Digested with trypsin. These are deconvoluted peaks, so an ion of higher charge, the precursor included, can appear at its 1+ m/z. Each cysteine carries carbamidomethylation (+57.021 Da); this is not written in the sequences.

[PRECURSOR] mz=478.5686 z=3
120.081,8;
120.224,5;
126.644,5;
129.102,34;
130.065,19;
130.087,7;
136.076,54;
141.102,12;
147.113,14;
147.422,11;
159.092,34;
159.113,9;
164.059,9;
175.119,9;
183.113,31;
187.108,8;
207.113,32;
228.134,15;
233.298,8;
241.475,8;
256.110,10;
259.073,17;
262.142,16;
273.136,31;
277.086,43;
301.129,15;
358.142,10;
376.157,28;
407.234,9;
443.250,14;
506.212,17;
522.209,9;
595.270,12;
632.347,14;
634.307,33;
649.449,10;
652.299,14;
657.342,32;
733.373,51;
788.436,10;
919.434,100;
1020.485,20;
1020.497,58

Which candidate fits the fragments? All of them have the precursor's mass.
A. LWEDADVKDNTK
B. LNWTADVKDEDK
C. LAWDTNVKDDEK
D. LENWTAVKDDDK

Choose B, LNWTADVKDEDK. The counts of b and y ions that match are 1 for A, 8 for B, 4 for C and 2 for D.

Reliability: 99%
What each peak is: y1-H2O (129.102) | y1-NH3 (130.087) | y1 (147.113) | imm(W) (159.092) | b2 (228.134) | y2 (262.142) | y4 (506.212) | y10-NH3++ (595.270) | y5 (634.307) | y11-NH3++ (652.299) | y6 (733.373) | y8 (919.434) | y9 (1020.485)